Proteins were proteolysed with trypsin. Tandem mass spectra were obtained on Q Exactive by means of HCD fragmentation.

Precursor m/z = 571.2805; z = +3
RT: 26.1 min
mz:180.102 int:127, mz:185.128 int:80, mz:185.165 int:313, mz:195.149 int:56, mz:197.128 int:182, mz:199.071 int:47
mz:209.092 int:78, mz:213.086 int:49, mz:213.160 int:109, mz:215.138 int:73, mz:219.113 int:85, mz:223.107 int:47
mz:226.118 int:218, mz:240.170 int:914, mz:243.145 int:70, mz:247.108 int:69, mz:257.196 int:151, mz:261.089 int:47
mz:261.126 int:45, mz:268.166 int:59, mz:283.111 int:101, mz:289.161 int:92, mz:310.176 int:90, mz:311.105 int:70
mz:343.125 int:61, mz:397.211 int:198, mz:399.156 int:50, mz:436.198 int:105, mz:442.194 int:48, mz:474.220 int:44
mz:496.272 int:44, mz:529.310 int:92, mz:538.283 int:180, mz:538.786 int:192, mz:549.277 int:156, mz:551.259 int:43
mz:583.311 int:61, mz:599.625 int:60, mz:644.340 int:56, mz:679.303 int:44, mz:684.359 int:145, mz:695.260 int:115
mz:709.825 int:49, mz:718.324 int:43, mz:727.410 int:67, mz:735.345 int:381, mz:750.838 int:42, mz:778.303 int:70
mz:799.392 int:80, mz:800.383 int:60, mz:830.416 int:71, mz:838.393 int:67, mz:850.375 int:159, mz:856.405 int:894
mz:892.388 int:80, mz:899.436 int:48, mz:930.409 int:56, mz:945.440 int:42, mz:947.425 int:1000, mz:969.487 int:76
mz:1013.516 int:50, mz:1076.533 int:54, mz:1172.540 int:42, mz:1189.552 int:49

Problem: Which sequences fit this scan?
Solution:
- VIM(ox)YNKPDGEIC(cam)TR: 99%

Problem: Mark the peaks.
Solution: y3 = 436.198 | y4 = 549.277 | y6 = 735.345 | y7 = 850.375 | y8 = 947.425 | y8^2 = 474.220 | y10 = 1189.552 | b2 = 213.160 | y6-NH3 = 718.324 | y8-NH3 = 930.409 | y10-NH3 = 1172.540 | b2-H2O = 195.149 | b12-H2O^2 = 709.825 | a2 = 185.165 | prec^2 = 856.405

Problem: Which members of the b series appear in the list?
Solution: b2.

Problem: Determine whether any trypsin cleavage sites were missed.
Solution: None were missed.